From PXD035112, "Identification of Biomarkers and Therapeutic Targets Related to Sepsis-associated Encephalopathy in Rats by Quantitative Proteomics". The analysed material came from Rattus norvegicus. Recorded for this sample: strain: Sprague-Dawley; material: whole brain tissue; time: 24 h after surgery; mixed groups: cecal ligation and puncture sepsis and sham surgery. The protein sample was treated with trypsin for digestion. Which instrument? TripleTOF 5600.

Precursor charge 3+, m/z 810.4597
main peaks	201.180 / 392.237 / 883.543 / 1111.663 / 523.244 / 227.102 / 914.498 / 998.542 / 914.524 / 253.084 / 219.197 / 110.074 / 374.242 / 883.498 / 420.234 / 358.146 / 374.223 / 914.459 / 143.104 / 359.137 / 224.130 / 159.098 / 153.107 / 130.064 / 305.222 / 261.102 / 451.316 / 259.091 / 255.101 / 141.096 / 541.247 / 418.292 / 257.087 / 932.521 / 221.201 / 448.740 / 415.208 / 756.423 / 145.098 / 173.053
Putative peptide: [iTRAQ8plex]-SPPTSASVSTVIDGPTQILVR
ID confidence: 60%
Next best: none in contention
Observed mass: 2428.357 Da
Fragment annotation:
ion	m/z
b1	392.237
b5-H2O	756.423
y8	883.543
b7-H2O	914.498
y10	1111.663